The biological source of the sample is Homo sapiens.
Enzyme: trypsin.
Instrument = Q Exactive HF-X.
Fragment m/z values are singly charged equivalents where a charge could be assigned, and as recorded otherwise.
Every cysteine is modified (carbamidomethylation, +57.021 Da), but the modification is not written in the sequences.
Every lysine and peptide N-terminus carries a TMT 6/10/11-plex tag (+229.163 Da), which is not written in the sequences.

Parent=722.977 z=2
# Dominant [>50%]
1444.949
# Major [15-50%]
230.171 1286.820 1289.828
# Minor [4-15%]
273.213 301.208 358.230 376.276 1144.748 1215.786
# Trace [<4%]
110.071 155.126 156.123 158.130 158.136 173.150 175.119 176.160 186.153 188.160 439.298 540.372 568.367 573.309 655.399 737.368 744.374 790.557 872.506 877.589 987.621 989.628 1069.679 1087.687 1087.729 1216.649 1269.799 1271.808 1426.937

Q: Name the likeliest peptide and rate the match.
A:
  AGPLSGKK (0.99)

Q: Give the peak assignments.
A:
230.171	tag ion
273.213	a1
301.208	b1
358.230	b2
376.276	y1
439.298	y4^2
540.372	a4
568.367	b4
655.399	b5
790.557	y3
877.589	y4
1069.679	b7
1087.729	y6
1144.748	y7
1444.949	precursor

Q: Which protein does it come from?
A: Probable ATP-dependent RNA helicase DDX5 (DDX5, P17844), residues 26 to 33.